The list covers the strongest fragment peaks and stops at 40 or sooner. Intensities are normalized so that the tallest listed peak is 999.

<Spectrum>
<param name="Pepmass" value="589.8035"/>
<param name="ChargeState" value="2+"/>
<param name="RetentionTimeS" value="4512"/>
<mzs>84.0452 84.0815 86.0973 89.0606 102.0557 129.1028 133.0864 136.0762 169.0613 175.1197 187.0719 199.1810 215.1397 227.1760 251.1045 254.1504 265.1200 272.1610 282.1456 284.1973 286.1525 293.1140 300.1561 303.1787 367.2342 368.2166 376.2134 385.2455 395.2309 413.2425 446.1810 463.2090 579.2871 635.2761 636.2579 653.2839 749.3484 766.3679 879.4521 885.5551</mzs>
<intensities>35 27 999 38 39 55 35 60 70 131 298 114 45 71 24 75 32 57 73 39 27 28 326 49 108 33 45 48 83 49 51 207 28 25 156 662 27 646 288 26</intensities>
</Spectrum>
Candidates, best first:
- EGLLLW(kyn)C(cam)QR | good
Precursor error: +0.9 ppm | Explained intensity: 87% | Backbone bonds with an ion: 7 of 8 | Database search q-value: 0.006 | Observed mass: 1177.592 Da
Annotated peaks:
84.0452 → immonium E-18
86.0973 → immonium L/I
102.0557 → a(1)
169.0613 → b(2)-18
175.1197 → y(1)
187.0719 → b(2)
199.1810 → internal-LL-28
227.1760 → internal-LL
272.1610 → a(3)
282.1456 → b(3)-18
284.1973 → internal-GLL
286.1525 → y(2)-17
300.1561 → b(3)
303.1787 → y(2)
385.2455 → a(4)
395.2309 → b(4)-18
413.2425 → b(4)
446.1810 → y(3)-17
463.2090 → y(3)
635.2761 → y(4)-18
636.2579 → y(4)-17
653.2839 → y(4)
749.3484 → y(5)-17
766.3679 → y(5)
879.4521 → y(6)

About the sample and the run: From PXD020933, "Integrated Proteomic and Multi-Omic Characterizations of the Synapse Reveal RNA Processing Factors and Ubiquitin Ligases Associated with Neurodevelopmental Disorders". Organisms in this study: Homo sapiens and Mus musculus. The study maps the composition of the excitatory synapse by proteomics of postsynaptic density (PSD) preparations from human iPSC-derived induced neurons and third-trimester fetal human cortex. It also maps the interactors of the neurodevelopmental disorder proteins CUL3 and DDX3X by immunoprecipitation from adult mouse cortex, with IgG as control. Sample details: material: cortex; genotype: wild type; treatment: immunoprecipitation with anti-CUL3; time: adult; extract: immunoprecipitate. Proteolysis was carried out with trypsin. Acquired on Q Exactive with HCD.